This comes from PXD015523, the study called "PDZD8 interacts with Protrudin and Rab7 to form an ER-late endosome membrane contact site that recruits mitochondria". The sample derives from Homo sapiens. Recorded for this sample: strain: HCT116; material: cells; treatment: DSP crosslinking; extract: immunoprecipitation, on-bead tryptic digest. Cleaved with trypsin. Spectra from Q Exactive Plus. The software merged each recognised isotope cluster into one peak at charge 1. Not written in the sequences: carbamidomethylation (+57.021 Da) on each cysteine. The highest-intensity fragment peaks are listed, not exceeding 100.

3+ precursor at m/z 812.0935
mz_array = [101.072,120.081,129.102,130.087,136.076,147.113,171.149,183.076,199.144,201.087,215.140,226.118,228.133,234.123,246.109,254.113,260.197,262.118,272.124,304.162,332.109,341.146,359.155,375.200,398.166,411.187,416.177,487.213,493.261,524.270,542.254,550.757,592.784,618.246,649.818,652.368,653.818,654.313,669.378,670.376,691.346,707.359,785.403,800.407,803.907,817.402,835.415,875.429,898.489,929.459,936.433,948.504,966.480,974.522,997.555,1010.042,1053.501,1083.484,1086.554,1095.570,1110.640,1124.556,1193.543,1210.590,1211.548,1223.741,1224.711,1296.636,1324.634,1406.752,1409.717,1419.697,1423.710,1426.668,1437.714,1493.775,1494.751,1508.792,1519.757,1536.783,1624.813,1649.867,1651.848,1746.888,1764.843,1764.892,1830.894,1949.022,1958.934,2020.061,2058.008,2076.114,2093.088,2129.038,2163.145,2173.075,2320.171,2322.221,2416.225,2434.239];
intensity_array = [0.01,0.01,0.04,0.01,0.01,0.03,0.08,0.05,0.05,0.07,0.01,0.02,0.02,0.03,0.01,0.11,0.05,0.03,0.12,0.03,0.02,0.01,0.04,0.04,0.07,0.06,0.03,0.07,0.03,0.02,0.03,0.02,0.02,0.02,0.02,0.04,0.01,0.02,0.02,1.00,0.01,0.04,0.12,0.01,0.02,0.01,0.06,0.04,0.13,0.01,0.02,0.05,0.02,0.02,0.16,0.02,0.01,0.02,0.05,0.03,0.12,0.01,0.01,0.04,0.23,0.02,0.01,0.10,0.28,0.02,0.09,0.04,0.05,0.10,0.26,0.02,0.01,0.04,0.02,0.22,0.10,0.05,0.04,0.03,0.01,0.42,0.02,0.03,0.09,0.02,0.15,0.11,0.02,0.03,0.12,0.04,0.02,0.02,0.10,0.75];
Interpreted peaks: 147.113 y1, 260.197 y2, 670.376 y6, 785.403 y7, 898.489 y8, 997.555 y9, 1110.640 y10, 1010.042 y18++, 2076.114 y19, 2163.145 y20, 201.087 b2, 272.124 b3, 359.155 b4, 416.177 b5, 487.213 b6, 1083.484 b11, 1211.548 b12, 1324.634 b13, 1437.714 b14, 1536.783 b15, 1649.867 b16, 1764.892 b17, 129.102 y1-H2O, 130.087 y1-NH3, 652.368 y6-H2O, 183.076 b2-H2O, 254.113 b3-H2O, 341.146 b4-H2O, 398.166 b5-H2O, 936.433 b10-H2O, 1193.543 b12-H2O, 653.818 b13-H2O++, 1419.697 b14-H2O, 1519.757 b15-NH3, 1746.888 b17-H2O, 1296.636 a13, 1409.717 a14, 1508.792 a15, 246.109 int SAS, 411.187 int DPPT, 524.270 int PPTDL, 101.072 imm(Q)
Likeliest peptide: [+42.0106]-ASASGAMAKHEQILVLDPPTDLK (prob. 0.99)
Modifications: acetylation on the N-terminus; Calculated mass: 2433.2574 Da; Precursor error: +0.5 ppm; Matched intensity: 63%; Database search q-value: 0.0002; Organism: Homo sapiens